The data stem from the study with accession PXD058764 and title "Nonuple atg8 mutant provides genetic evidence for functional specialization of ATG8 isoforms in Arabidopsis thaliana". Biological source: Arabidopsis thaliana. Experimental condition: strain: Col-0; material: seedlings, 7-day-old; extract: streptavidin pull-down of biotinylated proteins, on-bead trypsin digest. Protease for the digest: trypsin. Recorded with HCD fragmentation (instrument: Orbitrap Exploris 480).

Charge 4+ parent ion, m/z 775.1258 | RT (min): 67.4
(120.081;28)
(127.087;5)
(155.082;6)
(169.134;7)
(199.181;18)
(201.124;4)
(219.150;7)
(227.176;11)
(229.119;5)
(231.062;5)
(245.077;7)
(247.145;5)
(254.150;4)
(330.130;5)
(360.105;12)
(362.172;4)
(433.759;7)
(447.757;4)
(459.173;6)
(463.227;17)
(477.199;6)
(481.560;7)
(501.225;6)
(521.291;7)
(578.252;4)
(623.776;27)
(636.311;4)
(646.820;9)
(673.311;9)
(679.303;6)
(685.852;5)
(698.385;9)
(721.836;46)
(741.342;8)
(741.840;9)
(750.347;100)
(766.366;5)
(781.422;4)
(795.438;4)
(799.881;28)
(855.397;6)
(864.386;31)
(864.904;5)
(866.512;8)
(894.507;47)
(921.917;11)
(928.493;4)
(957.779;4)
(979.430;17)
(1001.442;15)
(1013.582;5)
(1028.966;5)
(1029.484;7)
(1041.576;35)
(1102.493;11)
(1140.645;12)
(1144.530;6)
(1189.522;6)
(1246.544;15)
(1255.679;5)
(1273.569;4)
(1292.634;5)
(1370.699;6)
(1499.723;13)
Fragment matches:
| m/z | ion |
|---|---|
| 750.35 | y_15^2+ |
| 894.51 | b_8 |
| 721.84 | y_14^2+ |
| 1041.58 | b_9 |
| 864.39 | y_8 |
| 799.88 | y_16^2+ |
| 120.08 | F immonium |
| 623.78 | y_12^2+ |
| 199.18 | a_2 |
| 463.23 | y_4 |
| 979.43 | y_19^2+ |
| 1246.54 | y_12 |
| 1001.44 | y_9 |
| 1140.65 | b_10 |
| 360.11 | internal DDE |
| 227.18 | b_2 |
| 921.92 | y_18^2+ |
| 1102.49 | y_10 |
| 698.39 | b_6 |
| 741.84 | y_15-17^2+ |
| 673.31 | y_13^2+ |
| 741.34 | y_15-18^2+ |
| 866.51 | a_8 |
| 521.29 | b_9^2+ |
| 245.08 | internal DE |
| 481.56 | y_14^3+ |
| 219.15 | internal VF-28 |
| 155.08 | internal GP |
| 855.40 | y_17-18^2+ |
| 679.30 | y_6 |
| 501.23 | y_9^2+ |
| 1370.70 | b_12 |
| 477.20 | internal FVDD |
| 459.17 | internal VDDE |
| 1189.52 | y_11 |
| 247.15 | internal VF |
| 1255.68 | b_11 |
| 231.06 | internal DD |
| 685.85 | b_12^2+ |
| 229.12 | internal EV |
| 1028.97 | y_20^2+ |
| 1013.58 | a_9 |
| 330.13 | internal VDD |
| 127.09 | internal GP-28 |
| 795.44 | b_7 |
| 957.78 | y_27^3+ |
| 201.12 | internal EV-28 |
| 578.25 | y_5 |
| 254.15 | internal VGP |
| 362.17 | internal FVD |
| 447.76 | b_8^2+ |
Potential peptides:
1. LLAERDPVFVDDEVGPVGSTHGQTDSSNR 99%
Calculated mass: 3096.4748 Da
Precursor mass error: -0.2 ppm
Intensity explained: 89%
Bonds covered: 20 of 28
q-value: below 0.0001
From protein: Probable disease resistance protein At5g45490 (At5g45490, Q9FHI7)
Protein positions: 318-346
Protein's organism: Arabidopsis thaliana
Measured neutral mass: 3096.474 Da
Residues the ladder does not order: A3-D6, G22-Q23, S26-R29